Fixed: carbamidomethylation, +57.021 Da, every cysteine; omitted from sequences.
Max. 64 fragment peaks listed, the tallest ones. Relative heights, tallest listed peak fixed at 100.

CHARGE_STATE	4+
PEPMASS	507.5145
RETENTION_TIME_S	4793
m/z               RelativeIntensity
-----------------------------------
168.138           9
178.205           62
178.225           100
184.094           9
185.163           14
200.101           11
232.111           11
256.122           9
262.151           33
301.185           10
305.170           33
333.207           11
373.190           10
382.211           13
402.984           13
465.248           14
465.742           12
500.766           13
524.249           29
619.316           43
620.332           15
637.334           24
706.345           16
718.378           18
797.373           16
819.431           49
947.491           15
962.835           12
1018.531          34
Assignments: y2 +SR at 262.151 | y4 +K[GG]D at 619.316 | y5 +V at 718.378 | y6 +T at 819.431 | y7 +Q at 947.491 | y8 +A at 1018.531 | b5 at 524.249 | b6 +L at 637.334 | b7 +C at 797.373 | y7-H2O++ at 465.248 | y7-NH3++ at 465.742 | y8-H2O++ at 500.766 | AQ internal at 200.101 | LCV internal at 373.190
Proposed sequence: SLHDALCVLAQTVK[GG]DSR (firm)
Mods: a diglycine remnant of ubiquitin on K14
Formula: C84H143N27O29S
Calculated monoisotopic mass: 2026.0266 Da
Precursor error: +1.1 ppm
Bonds covered: 9 of 16
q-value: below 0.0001
Protein match: T-complex protein 1 subunit beta (CCT2, P78371)
Taxon: Homo sapiens
Neutral mass: 2026.029 Da

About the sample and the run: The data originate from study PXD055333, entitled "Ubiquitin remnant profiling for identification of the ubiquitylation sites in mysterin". Biological source: Homo sapiens. Experimental condition: strain: HEK293T; material: cells; genotype: mysterin ATPase mutant (K2426A/K2775A) overexpression; extract: K-ε-GG ubiquitin remnant peptide enrichment. The digestion used trypsin. Instrument and fragmentation method: Orbitrap Fusion Lumos, HCD.